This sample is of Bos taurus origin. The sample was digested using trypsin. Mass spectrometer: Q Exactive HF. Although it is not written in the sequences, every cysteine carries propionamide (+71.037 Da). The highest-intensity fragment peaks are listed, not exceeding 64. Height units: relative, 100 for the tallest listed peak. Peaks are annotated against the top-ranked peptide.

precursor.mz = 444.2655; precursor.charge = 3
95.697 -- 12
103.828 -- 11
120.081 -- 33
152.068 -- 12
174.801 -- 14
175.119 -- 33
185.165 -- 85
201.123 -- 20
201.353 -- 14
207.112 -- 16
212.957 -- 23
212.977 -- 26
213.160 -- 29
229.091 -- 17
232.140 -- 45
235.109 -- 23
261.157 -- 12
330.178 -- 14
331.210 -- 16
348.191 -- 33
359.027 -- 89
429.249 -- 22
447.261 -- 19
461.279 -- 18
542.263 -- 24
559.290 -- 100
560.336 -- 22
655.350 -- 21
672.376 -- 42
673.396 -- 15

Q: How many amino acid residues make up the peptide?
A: Peptide length = 12 residues.

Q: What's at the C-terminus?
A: The residue is arginine (R).

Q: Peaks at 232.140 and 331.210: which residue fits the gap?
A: For a gap of 99.070, the match is valine (V), with residue mass 99.068.

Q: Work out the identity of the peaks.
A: y(1) +R 175.119; y(2) +G 232.140; y(3) +V 331.210; y(5) +NN 559.290; y(6) +I 672.376; b(2) +LV 213.160; b(4) +SF 447.261; b(5) +L 560.336; y(5)-NH3 542.263; y(6)-NH3 655.350; b(4)-H2O 429.249; a(2) 185.165; int(SF-CO) 207.112; int(NN) 229.091; int(SF) 235.109; int(FL) 261.157; int(SFL-H2O) 330.178; int(SFL) 348.191; immonium F 120.081

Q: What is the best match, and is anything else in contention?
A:
#1 LVSFLVINNVGR, 0.99

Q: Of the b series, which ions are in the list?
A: b2, b4 and b5.

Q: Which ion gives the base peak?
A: m/z 559.290 is labelled y(5), which refers to the last 5 residues (NNVGR), charge 1+.